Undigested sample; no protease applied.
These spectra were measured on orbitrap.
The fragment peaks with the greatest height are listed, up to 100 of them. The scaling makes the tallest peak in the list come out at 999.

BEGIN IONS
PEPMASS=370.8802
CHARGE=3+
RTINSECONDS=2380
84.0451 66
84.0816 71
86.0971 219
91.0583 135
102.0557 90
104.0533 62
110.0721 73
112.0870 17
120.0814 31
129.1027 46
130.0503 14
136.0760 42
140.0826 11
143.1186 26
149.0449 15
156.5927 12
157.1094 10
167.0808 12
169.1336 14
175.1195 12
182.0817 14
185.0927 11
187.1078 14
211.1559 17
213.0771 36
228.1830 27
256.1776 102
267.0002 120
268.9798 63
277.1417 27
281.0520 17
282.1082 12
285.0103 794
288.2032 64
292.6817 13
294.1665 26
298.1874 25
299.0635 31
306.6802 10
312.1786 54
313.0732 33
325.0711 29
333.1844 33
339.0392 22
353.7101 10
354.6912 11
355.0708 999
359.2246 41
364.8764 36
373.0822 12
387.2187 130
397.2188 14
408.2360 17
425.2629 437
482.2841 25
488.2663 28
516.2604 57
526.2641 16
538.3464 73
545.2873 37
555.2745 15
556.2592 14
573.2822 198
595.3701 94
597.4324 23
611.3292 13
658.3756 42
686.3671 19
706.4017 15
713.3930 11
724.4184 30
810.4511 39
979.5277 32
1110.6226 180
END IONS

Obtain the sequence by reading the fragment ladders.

The neutral mass of the precursor (m/z 370.8802, 3+) is 1109.619 Da.

With water plus a proton (19.018) as the starting point, the y ladder from the C-terminus reads:
y2 288.2032: +269.1854 = a gap consistent with L/I + R
y3 425.2629: +137.0597 = H
y4 538.3464: +113.0835 = L/I
y5 595.3701: +57.0237 = G
y6 724.4184: +129.0483 = E
What remains between the final y ion and the whole peptide (MH+)? 386.21 = a gap, left open

From the N-terminus, the b series, with one proton (1.007) as its origin:
b2 256.1776: +255.1703 = a gap consistent with R + V
b3 387.2187: +131.0411 = M
b4 516.2604: +129.0417 = E
b5 573.2822: +57.0218 = G
b6 686.3671: +113.0849 = L/I
b8 979.5277: +293.1606 = a gap consistent with H + R
Taking water and the last b ion from MH+ leaves 113.09 = L/I

Across the two ladders, b 979.5277 to the complement of y 288.2032: 156.10 = R

The steps fix <gap 255.1703>MEGLHRL, where a mass stands for residues that they leave open. L is written for L/I.

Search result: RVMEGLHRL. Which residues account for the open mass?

The gap of 255.1703 is RV, calculated 255.170.
Calculated mass 1109.613 Da; observed 1109.619 Da.

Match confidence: high, 99%
Marked peaks:
mz,ion
84.0451,immonium E-H2O
86.0971,immonium L/I
102.0557,immonium E
104.0533,immonium M
110.0721,immonium H
112.0870,immonium R-NH3
228.1830,a2+
256.1776,b2+
288.2032,y2+
298.1874,y5++
359.2246,a3+
364.8764,precursor-H2O+++
387.2187,b3+
408.2360,y3-NH3+
425.2629,y3+
488.2663,a4+
516.2604,b4+
538.3464,y4+
545.2873,a5+
555.2745,b5-H2O+
556.2592,b5-NH3+
573.2822,b5+
595.3701,y5+
658.3756,a6+
686.3671,b6+
706.4017,y6-H2O+
724.4184,y6+
979.5277,b8+
1110.6226,precursor+